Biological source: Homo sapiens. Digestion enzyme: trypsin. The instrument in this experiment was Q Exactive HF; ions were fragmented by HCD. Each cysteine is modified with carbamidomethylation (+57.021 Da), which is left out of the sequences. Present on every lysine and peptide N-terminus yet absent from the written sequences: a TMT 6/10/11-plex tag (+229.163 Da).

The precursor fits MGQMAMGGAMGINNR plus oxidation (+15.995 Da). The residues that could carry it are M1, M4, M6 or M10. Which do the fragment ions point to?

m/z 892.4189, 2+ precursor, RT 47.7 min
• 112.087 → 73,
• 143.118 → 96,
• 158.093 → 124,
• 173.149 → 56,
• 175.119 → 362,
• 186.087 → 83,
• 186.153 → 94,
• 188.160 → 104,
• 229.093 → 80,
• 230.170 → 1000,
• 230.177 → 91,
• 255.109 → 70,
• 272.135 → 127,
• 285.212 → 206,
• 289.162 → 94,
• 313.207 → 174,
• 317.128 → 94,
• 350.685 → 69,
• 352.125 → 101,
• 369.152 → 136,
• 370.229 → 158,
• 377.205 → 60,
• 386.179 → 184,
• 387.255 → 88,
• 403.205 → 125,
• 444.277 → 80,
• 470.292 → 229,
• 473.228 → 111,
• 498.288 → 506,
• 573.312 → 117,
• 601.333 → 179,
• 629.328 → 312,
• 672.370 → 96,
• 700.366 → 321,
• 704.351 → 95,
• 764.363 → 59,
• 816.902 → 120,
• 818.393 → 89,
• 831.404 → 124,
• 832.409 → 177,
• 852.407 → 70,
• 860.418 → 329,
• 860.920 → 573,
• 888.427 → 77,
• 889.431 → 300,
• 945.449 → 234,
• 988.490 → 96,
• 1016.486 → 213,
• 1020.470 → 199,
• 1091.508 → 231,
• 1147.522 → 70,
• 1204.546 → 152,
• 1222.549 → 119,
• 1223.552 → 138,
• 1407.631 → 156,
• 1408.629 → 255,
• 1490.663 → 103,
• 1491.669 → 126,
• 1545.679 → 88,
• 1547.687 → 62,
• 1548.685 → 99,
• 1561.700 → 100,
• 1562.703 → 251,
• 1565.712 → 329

With the modification at M1, the peptide reads M(+15.99)GQMAMGGAMGINNR. Evidence: b1+ at 377.205, y12+ at 1222.549 and y14+ at 1407.631. Fits M1. Does not fit M4. M1, not M6, is consistent with y10+ at 1020.470, y11+ at 1091.508 and y14+ at 1407.631. Looking at y9+ at 889.431, y10+ at 1020.470 and y11+ at 1091.508, the match is with M1, not with M10.

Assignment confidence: almost certain, 99%
Marked peaks:
imm. R-NH3	112.087
y1-NH3+	158.093
y1+	175.119
internal GGA	186.087
tag ion	230.170
y2-NH3+	272.135
y2+	289.162
internal GQM	317.128
b2-CH4SO+	370.229
b1+	377.205
y3-NH3+	386.179
y3+	403.205
b3-CH4SO+	498.288
y5+	573.312
b4-CH4SO+	629.328
b5-CH4SO+	700.366
y6+	704.351
b5+	764.363
b6-CH4SO+	831.404
y8+	832.409
precursor-CH4SO++	860.418
precursor-CH4SO++ iso1	860.920
b7-CH4SO+	888.427
y9+	889.431
b8-CH4SO+	945.449
b9-CH4SO+	1016.486
y10+	1020.470
y11+	1091.508
b10-CH4SO+	1147.522
b11-CH4SO+	1204.546
y12+	1222.549
y12+ iso1	1223.552
y14+	1407.631
y14+ iso1	1408.629